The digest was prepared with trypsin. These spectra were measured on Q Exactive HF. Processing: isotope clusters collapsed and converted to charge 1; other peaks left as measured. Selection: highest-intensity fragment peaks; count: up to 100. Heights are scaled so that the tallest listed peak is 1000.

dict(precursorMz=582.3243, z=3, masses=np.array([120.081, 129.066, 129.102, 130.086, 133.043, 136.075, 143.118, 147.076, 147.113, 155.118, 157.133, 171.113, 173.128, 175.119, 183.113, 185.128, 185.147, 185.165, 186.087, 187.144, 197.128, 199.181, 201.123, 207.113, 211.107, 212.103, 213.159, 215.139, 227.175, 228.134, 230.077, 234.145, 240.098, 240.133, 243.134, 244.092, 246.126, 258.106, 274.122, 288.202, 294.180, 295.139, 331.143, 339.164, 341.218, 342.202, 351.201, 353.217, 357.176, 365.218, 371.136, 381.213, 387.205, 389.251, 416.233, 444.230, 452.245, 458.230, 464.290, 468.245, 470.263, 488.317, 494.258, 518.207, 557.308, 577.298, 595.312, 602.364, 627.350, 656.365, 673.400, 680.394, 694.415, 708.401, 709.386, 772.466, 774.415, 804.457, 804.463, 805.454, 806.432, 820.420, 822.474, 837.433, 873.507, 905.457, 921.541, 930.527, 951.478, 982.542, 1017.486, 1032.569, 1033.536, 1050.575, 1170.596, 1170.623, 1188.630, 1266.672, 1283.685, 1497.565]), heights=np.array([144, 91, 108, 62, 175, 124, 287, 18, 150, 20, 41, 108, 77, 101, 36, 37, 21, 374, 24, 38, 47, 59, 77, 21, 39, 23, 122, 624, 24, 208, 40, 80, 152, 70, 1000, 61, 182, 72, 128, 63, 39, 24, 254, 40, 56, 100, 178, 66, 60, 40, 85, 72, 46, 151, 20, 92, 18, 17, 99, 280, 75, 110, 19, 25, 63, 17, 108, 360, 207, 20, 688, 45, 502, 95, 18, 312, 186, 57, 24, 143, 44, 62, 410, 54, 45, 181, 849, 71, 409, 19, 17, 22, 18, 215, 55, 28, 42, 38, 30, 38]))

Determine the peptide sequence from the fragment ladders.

The neutral mass of the precursor (m/z 582.3243, 3+) is 1743.951 Da.

With water plus a proton (19.018) as the starting point, the y ladder from the C-terminus reads:
y1 175.119: +156.101 = R
y2 288.202: +113.083 = L/I
y3 389.251: +101.049 = T
y4 488.317: +99.066 = V
y5 602.364: +114.047 = N
y6 673.400: +71.036 = A
y7 772.466: +99.066 = V
y8 873.507: +101.041 = T
y9 930.527: +57.020 = G
y? 1188.630: +258.103 = possibly E + E
From the last y ion to the whole peptide (MH+): 556.33 = a gap of unknown composition

b ions in order from the N-terminus, measured from a proton (1.007):
b2 171.113: +170.106 = possibly A + V, or G + L/I (order not shown)
b3 331.143: +160.030 = C(+57.02)
b4 444.230: +113.087 = L/I
b5 557.308: +113.078 = L/I

These steps get as far as <170.106>C(cam)LL<258.103>GTVANVTLR, leaving the gaps open. L is written for L/I.

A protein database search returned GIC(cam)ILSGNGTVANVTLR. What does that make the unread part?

- GI: calculated 170.106, observed 170.106
- SGN: calculated 258.096, observed 258.103
Total: 1743.930 Da calculated, 1743.951 Da from the precursor.

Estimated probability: 0.90
Ion assignments:
m/z 175.12: y1
m/z 288.20: y2
m/z 389.25: y3
m/z 488.32: y4
m/z 602.36: y5
m/z 673.40: y6
m/z 772.47: y7
m/z 873.51: y8
m/z 930.53: y9
m/z 1188.63: y12
m/z 171.11: b2
m/z 331.14: b3
m/z 444.23: b4
m/z 557.31: b5
m/z 656.37: y6-NH3
m/z 1170.62: y12-H2O
m/z 143.12: a2
m/z 416.23: a4
m/z 387.21: internal-IC(cam)I
m/z 133.04: imm(C(cam))